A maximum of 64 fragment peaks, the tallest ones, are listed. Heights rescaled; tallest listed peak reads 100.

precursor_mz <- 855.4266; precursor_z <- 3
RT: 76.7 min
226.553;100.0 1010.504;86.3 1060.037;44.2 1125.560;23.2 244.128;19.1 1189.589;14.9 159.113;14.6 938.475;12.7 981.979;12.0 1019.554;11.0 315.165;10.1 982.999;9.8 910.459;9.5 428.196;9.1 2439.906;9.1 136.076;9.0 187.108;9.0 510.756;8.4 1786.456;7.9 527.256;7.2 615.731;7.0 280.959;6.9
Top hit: SVGAMVGSGGIVAITEDRC(+57.02)MVEVAR
Estimated confidence: 90%
Competing matches: -
Modifications: carbamidomethylation on C19
Elemental formula: C105H182N32O36S3
Calculated mass: 2563.2557 Da
Precursor error: +0.9 ppm
Bond coverage: 8 of 24
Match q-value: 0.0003
Observed mass: 2563.258 Da
Order taken from the database: S1-V2, G9-D17, R18-R25
Explained peaks: 510.756 y8++, 938.475 y17++, 981.979 y18++, 1010.504 y19++, 1060.037 y20++, 1125.560 y21++, 1189.589 y23++, 187.108 b2+, 244.128 b3+, 315.165 b4+, 428.196 b5-H2O+, 527.256 b6-H2O+, 159.113 a2+

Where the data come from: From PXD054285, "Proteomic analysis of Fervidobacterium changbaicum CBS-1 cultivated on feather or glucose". Organism(s): Fervidobacterium changbaicum. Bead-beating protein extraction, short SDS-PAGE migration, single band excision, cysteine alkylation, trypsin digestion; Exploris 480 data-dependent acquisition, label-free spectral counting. Cleavage enzyme: trypsin. Data acquired on Orbitrap Exploris 480.